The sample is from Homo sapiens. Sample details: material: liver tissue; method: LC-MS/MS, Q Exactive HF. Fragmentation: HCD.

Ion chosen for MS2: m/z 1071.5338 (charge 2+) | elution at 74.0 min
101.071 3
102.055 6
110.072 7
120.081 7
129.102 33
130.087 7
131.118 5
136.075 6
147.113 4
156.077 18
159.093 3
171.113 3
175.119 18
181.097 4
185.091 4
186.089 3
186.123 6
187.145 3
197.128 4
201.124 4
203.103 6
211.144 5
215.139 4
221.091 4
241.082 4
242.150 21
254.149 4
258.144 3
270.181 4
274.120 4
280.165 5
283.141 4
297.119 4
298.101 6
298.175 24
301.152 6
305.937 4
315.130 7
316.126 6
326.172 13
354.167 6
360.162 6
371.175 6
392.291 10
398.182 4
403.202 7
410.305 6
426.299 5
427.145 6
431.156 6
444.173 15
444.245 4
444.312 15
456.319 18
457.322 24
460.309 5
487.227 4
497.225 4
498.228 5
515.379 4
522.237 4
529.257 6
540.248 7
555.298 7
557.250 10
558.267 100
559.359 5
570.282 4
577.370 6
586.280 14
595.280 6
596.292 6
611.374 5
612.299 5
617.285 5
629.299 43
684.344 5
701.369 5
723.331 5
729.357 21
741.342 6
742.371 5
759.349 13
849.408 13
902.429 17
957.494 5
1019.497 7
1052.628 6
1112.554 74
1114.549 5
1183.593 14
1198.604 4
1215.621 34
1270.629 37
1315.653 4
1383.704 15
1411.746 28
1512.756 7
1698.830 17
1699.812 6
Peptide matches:
1) TTIQGEEISAPIC(cam)IAPTGFH (0.99)
Calculated monoisotopic mass: 2141.0463 Da; Cleavages seen: 12 of 19; Source protein: 2-Hydroxyacid oxidase 2 (HAO2, Q9NYQ3); Neutral mass: 2141.053 Da
Annotated peaks: imm. Q (101.07); imm. E (102.06); imm. H (110.07); imm. F (120.08); y1 (156.08); b2-H2O (185.09); int. QG (186.09); int. TI-CO (187.15); int. TI-H2O (197.13); int. IS (201.12); b2 (203.10); int. PI (211.14); int. TI (215.14); int. IQ (242.15); int. IC(cam) (274.12); int. QGE-H2O (297.12); b3-H2O (298.18); int. QGE (315.13); y3 (360.16); int. PIC(cam) (371.18); int. QGEE (444.17); b4 (444.25); y5-H2O (540.25); int. PIC(cam)IA (555.30); y5 (558.27); b6-H2O (612.30); y6 (629.30); b7-H2O (741.34); b7 (759.35); y8 (902.43); y10 (1112.55); y11 (1183.59); y12 (1270.63); y13 (1383.70); y14 (1512.76); y16 (1698.83)